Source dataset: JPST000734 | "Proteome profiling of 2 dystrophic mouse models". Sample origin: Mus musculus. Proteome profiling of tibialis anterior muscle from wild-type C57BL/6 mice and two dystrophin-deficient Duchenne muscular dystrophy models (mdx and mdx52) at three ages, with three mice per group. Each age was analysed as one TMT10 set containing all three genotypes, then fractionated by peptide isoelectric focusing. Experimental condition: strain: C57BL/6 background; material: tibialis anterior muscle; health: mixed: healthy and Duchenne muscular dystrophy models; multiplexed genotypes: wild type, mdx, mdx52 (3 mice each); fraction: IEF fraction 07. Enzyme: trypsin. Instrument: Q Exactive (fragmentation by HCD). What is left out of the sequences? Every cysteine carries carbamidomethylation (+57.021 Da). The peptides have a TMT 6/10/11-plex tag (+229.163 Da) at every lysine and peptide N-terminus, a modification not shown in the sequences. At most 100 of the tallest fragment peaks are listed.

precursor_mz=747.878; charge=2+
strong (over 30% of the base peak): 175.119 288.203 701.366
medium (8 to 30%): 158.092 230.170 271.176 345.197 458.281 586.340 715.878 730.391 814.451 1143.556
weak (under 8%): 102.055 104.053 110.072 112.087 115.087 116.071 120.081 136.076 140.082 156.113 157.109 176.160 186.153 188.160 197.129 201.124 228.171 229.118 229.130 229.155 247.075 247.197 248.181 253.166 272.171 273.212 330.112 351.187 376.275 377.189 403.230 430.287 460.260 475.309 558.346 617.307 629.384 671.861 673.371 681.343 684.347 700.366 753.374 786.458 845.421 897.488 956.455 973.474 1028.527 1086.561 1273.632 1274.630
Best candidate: DLQDLM(+15.99)MDLR [0.55]; DLQDLMM(+15.99)DLR [0.40]
The site of the modification is ambiguous.
Precursor neutral mass: 1493.741 Da
Marked peaks for the first candidate:
- 104.053: imm(M)
- 112.087: imm(R-NH3)
- 157.109: y1-H2O
- 158.092: y1-NH3
- 175.119: y1
- 201.124: int. DL-CO
- 229.118: int. DL
- 230.170: tag ion
- 247.075: int. MD
- 271.176: y2-NH3
- 288.203: y2
- 345.197: b1
- 403.230: y3
- 430.287: a2
- 458.281: b2
- 558.346: a3
- 586.340: b3
- 617.307: y5-CH4SO
- 673.371: a4
- 701.366: b4
- 715.878: precursor-CH4SO²⁺
- 730.391: y6-CH4SO
- 786.458: a5
- 814.451: b5
- 845.421: y7-CH4SO
- 897.488: b6-CH4SO
- 973.474: y8-CH4SO
- 1028.527: b7-CH4SO
- 1086.561: y9-CH4SO
- 1143.556: b8-CH4SO